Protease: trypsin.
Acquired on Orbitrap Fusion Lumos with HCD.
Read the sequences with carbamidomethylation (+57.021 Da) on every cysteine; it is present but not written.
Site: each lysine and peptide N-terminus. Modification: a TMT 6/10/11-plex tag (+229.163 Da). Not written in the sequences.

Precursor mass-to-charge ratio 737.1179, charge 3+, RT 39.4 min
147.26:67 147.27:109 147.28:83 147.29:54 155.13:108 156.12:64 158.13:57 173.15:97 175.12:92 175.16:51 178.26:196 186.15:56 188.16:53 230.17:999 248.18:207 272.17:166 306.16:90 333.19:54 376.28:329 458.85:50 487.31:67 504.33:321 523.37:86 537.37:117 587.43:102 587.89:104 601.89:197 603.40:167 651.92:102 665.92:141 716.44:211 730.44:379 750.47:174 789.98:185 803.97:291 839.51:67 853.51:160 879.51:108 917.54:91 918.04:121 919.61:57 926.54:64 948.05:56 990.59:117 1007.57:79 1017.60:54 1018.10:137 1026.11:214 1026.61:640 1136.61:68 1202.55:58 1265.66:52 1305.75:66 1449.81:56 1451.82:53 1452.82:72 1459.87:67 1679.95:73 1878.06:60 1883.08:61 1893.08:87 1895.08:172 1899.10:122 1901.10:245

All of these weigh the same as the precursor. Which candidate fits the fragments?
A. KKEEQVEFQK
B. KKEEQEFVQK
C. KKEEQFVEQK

B, peptide KKEEQEFVQK. Matched fragment ions of the b and y series: 12 for A, 17 for B and 12 for C.

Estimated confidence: 99%
Annotation: y1 = 376.28, y2 = 504.33, y3 = 603.40, y4 = 750.47, y5 = 879.51, y6 = 1007.57, y7 = 1136.61, y8 = 1265.66, b1 = 587.43, b3^2 = 537.37, b4^2 = 601.89, b5^2 = 665.92, b6 = 1459.87, b6^2 = 730.44, b7^2 = 803.97, b8^2 = 853.51, b9^2 = 917.54, y2-NH3 = 487.31, cleaved tag = 230.17, b9^2 iso1 = 918.04